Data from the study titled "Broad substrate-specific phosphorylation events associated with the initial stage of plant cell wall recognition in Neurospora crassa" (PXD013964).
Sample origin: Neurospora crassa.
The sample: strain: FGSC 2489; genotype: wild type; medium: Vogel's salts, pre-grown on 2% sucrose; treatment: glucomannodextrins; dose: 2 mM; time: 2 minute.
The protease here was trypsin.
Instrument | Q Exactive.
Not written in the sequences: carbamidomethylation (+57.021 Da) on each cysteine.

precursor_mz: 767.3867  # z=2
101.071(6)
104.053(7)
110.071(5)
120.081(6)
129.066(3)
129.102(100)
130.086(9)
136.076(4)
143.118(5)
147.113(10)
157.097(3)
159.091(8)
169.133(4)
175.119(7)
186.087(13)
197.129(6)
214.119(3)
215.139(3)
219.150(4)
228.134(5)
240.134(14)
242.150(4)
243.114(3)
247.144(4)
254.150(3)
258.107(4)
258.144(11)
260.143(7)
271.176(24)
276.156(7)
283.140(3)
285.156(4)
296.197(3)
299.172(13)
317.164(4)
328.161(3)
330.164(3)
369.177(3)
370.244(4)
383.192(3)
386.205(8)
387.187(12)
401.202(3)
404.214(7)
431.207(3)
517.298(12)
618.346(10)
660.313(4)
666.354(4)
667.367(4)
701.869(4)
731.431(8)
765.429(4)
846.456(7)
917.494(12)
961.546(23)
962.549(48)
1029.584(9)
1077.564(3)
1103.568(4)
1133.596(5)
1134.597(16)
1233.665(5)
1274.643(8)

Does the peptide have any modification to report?
The answer is no.

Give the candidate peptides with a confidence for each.
MKGNWADLTLQEK
Chance of being right: 0.99
Alternatives: none found

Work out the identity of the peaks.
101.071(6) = immonium Q
104.053(7) = immonium M
110.071(5) = unknown
120.081(6) = unknown
129.066(3) = unknown
129.102(100) = y1-H2O
130.086(9) = y1-NH3
136.076(4) = unknown
143.118(5) = unknown
147.113(10) = y1
157.097(3) = unknown
159.091(8) = immonium W
169.133(4) = unknown
175.119(7) = unknown
186.087(13) = unknown
197.129(6) = unknown
214.119(3) = unknown
215.139(3) = unknown
219.150(4) = unknown
228.134(5) = unknown
240.134(14) = unknown
242.150(4) = unknown
243.114(3) = b2-NH3
247.144(4) = unknown
254.150(3) = unknown
258.107(4) = unknown
258.144(11) = y2-H2O
260.143(7) = b2
271.176(24) = unknown
276.156(7) = y2
283.140(3) = unknown
285.156(4) = unknown
296.197(3) = unknown
299.172(13) = unknown
317.164(4) = b3
328.161(3) = unknown
330.164(3) = internal DLT
369.177(3) = unknown
370.244(4) = unknown
383.192(3) = unknown
386.205(8) = y3-H2O
387.187(12) = y3-NH3
401.202(3) = internal ADLT
404.214(7) = y3
431.207(3) = b4
517.298(12) = y4
618.346(10) = y5
660.313(4) = unknown
666.354(4) = unknown
667.367(4) = unknown
701.869(4) = y12(2+)
731.431(8) = y6
765.429(4) = unknown
846.456(7) = y7
917.494(12) = y8
961.546(23) = unknown
962.549(48) = unknown
1029.584(9) = unknown
1077.564(3) = unknown
1103.568(4) = y9
1133.596(5) = unknown
1134.597(16) = unknown
1233.665(5) = unknown
1274.643(8) = y11

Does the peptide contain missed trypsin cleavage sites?
No cut occurred after K2, so the count is 1.

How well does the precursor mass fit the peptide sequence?
The error is -4.5 ppm, given a calculated m/z of 767.3901.

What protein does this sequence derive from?
Cytochrome c oxidase subunit 5, mitochondrial (cya-4, P06810), residues 64 to 76.